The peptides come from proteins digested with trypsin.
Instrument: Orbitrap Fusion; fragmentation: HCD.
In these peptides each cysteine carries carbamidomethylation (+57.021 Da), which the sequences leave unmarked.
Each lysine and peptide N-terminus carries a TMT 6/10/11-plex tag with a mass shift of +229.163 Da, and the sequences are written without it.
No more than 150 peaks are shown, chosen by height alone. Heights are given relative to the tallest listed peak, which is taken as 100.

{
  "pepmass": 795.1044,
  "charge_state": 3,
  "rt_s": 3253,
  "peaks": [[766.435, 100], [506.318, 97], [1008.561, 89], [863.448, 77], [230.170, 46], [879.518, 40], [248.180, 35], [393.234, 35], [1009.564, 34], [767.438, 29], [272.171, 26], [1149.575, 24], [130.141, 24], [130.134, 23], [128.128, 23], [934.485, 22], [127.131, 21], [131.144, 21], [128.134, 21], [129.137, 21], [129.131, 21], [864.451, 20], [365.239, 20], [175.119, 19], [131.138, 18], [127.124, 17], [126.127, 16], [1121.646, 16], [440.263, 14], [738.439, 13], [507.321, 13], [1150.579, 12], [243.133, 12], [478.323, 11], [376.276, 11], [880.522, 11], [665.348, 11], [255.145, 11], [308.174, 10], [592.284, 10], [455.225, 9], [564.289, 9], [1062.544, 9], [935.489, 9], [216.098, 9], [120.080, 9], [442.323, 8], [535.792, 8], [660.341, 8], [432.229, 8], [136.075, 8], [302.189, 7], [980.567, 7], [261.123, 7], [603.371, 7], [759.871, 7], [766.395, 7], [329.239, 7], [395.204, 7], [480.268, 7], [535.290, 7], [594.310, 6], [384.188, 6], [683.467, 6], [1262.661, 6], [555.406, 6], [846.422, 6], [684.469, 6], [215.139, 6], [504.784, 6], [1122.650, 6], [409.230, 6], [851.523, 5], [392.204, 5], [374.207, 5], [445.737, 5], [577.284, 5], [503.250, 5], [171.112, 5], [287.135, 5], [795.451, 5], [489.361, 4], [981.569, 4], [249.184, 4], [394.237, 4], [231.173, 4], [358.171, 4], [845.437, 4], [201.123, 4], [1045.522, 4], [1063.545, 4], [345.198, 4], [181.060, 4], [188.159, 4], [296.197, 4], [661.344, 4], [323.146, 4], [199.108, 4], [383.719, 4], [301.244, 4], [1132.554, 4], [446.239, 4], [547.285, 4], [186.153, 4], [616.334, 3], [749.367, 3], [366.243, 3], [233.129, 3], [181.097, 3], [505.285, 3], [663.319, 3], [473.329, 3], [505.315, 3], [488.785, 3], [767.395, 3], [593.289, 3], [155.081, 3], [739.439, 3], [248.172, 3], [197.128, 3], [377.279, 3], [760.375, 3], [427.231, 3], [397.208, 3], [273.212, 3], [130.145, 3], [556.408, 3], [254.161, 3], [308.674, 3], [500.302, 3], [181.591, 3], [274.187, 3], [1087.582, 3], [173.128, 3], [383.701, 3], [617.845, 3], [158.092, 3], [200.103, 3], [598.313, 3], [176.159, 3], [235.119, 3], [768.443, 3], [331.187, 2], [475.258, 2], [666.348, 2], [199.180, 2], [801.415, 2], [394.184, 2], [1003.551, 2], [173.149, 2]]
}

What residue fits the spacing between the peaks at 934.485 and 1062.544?
The gap amounts to 128.059; the matching residue is glutamine (Q) at residue mass 128.059.

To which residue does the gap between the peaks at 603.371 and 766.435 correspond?
Gap of 163.064 observed, consistent with residue mass 163.063 for tyrosine (Y).

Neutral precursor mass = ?
2382.291 Da, the result of (m/z minus 1.00728) times 3.

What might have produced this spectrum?
YLPYLELLSQAPTANAHPR 0.99

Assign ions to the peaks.
126.13 -> reporter, 127.12 -> reporter, 127.13 -> reporter, 128.13 -> reporter, 128.13 -> reporter, 129.13 -> reporter, 129.14 -> reporter, 130.13 -> reporter, 130.14 -> reporter, 130.15 -> reporter, 131.14 -> reporter, 131.14 -> reporter, 136.08 -> immonium Y, 158.09 -> y1-NH3, 171.11 -> PT-CO internal, 173.13 -> LS-CO internal, 175.12 -> y1, 181.10 -> PT-H2O internal, 199.11 -> PT internal, 200.10 -> QA internal, 201.12 -> LS internal, 215.14 -> LE-CO internal, 216.10 -> SQ internal, 230.17 -> cleaved tag, 231.17 -> cleaved tag isotope, 233.13 -> PY-CO internal, 235.12 -> HP internal, 243.13 -> LE internal, 254.16 -> y2-H2O, 255.15 -> y2-NH3, 261.12 -> PY internal, 272.17 -> y2, 287.14 -> SQA internal, 323.15 -> NAH internal, 358.17 -> TANA internal, 365.24 -> a1, 366.24 -> a1 isotope, 374.21 -> LPY internal, 383.70 -> y7++, 384.19 -> SQAP internal, 392.20 -> y3-NH3, 393.23 -> b1, 394.18 -> ANAH internal, 394.24 -> b1 isotope, 409.23 -> y3, 432.23 -> y8++, 455.23 -> PTANA internal, 478.32 -> a2, 480.27 -> y4, 503.25 -> PYLE internal, 506.32 -> b2, 507.32 -> b2 isotope, 577.28 -> y5-NH3, 592.28 -> PTANAH internal, 593.29 -> PTANAH internal isotope, 594.31 -> y5, 603.37 -> b3, 616.33 -> PYLEL internal, 665.35 -> y6, 666.35 -> y6 isotope, 738.44 -> a4, 739.44 -> a4 isotope, 749.37 -> y7-NH3, 766.40 -> y7, 766.44 -> b4, 767.40 -> y7 isotope, 767.44 -> b4 isotope, 768.44 -> b4 2nd isotope, 845.44 -> y8-H2O, 846.42 -> y8-NH3, 851.52 -> a5, 863.45 -> y8, 864.45 -> y8 isotope, 879.52 -> b5, 880.52 -> b5 isotope, 934.49 -> y9, 935.49 -> y9 isotope, 980.57 -> a6, 981.57 -> a6 isotope, 1008.56 -> b6, 1009.56 -> b6 isotope, 1045.52 -> y10-NH3, 1062.54 -> y10, 1063.55 -> y10 isotope, 1121.65 -> b7, 1122.65 -> b7 isotope, 1132.55 -> y11-NH3, 1149.58 -> y11, 1150.58 -> y11 isotope, 1262.66 -> y12